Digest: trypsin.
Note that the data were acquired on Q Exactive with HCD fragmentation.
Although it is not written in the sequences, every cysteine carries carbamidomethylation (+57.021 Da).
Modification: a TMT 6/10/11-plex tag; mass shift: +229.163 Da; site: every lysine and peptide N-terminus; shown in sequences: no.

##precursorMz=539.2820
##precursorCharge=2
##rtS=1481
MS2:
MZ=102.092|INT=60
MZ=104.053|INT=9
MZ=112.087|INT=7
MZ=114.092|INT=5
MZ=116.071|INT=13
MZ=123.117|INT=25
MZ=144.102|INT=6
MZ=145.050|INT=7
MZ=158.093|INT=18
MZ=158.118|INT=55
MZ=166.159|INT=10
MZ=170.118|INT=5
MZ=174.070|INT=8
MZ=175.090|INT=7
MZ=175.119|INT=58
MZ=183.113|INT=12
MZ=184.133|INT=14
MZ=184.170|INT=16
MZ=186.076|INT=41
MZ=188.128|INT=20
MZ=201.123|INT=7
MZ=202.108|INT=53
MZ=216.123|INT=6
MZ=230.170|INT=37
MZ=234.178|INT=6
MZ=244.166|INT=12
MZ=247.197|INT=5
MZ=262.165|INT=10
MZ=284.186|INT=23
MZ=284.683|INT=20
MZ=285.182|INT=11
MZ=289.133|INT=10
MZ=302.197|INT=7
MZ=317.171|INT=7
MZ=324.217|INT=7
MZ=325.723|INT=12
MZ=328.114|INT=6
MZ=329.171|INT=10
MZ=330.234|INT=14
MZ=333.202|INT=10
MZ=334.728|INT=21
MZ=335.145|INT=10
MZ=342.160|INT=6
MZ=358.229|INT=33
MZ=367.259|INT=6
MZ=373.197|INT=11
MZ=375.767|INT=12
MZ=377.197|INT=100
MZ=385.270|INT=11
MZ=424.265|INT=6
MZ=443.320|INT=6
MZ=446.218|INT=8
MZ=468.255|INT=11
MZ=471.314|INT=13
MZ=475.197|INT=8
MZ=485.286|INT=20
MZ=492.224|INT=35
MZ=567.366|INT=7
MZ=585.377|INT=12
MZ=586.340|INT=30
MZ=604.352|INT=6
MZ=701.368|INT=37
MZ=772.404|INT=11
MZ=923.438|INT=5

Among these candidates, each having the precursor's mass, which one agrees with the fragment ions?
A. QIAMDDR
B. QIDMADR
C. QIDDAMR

Answer: C (QIDDAMR).

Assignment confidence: confident, 99%
Labelled peaks:
175.12	y1
377.20	y3
492.22	y4
358.23	b1
471.31	b2
586.34	b3
701.37	b4
772.40	b5
158.09	y1-NH3
289.13	y2-NH3
475.20	y4-NH3
330.23	a1
443.32	a2
104.05	imm M
112.09	imm R-NH3
230.17	cleaved tag